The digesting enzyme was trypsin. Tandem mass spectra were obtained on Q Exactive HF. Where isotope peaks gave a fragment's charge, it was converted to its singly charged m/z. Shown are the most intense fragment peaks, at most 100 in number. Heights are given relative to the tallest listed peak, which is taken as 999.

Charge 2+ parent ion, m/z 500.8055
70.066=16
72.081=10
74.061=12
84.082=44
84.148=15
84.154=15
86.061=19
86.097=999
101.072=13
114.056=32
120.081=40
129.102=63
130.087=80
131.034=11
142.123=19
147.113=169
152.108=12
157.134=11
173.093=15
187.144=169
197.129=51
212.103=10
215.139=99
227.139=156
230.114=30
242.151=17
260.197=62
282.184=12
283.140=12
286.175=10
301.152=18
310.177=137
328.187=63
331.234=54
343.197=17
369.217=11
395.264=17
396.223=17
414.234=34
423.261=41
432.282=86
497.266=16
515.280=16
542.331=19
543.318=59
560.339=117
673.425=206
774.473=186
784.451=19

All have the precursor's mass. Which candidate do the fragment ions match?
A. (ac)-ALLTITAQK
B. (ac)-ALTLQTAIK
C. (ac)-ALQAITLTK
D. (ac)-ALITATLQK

B.

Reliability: 99%
Explained peaks:
74.061,immonium T
84.082,immonium K-NH3
86.061,a1+
86.097,immonium L/I
101.072,immonium Q
114.056,b1+
129.102,y1-H2O+
130.087,y1-NH3+
147.113,y1+
173.093,internal TA
187.144,internal LT-CO
197.129,internal LT-H2O
212.103,internal QT-H2O
215.139,internal LT
227.139,b2+
230.114,internal QT
242.151,internal LQ
260.197,y2+
283.140,internal QTA-H2O
286.175,internal TAI
301.152,internal QTA
310.177,b3-H2O+
328.187,b3+
331.234,y3+
343.197,internal TLQ
414.234,internal LQTA
423.261,b4-H2O+
432.282,y4+
542.331,y5-H2O+
543.318,y5-NH3+
560.339,y5+
673.425,y6+
774.473,y7+